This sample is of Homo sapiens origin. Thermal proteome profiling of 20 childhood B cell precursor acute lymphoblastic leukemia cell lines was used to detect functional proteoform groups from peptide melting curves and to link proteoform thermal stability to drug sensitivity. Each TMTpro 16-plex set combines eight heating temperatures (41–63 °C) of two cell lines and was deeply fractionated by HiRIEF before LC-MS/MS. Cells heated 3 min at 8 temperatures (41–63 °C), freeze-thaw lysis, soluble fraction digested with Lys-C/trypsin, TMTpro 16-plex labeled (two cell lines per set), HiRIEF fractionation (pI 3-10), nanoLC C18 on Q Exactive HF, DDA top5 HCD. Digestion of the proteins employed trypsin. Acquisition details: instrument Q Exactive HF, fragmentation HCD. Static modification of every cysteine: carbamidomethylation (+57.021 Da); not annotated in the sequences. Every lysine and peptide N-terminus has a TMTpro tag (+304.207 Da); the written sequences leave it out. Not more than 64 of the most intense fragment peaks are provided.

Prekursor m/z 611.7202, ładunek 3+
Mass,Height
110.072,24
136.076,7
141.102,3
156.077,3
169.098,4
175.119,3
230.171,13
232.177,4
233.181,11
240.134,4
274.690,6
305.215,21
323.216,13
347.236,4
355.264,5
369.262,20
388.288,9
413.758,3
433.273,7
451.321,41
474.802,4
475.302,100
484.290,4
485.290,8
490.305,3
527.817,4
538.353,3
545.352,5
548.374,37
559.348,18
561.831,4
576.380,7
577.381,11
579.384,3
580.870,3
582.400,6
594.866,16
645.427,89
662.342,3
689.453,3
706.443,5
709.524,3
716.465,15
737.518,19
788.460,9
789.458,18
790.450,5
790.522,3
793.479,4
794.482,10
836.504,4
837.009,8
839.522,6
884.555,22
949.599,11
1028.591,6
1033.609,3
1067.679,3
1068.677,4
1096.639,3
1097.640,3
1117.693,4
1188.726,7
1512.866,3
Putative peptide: KPDPAAPPK
Assignment confidence: confident
Modified residues: only the fixed ones; Elemental formula: C66[13C]21H144N14[15N]6O21; Calculated monoisotopic mass: 1832.1342 Da; Precursor error: +2.5 ppm; Matched intensity: 64%; Cleavage: one end was not made by the enzyme
Assigned peaks: [(141.102, "int PA-28"), (169.098, "int PA"), (240.134, "int PAA"), (274.690, "y2^2+"), (305.215, "whole tag"), (323.216, "y3^2+"), (369.262, "b1^2+"), (451.321, "y1"), (475.302, "b3^2+"), (548.374, "y2"), (559.348, "b5^2+"), (594.866, "b6^2+"), (645.427, "y3"), (709.524, "a1"), (716.465, "y4"), (737.518, "b1"), (884.555, "y6"), (949.599, "b3"), (1096.639, "y8"), (1097.640, "y8 13C"), (1117.693, "b5"), (1188.726, "b6")]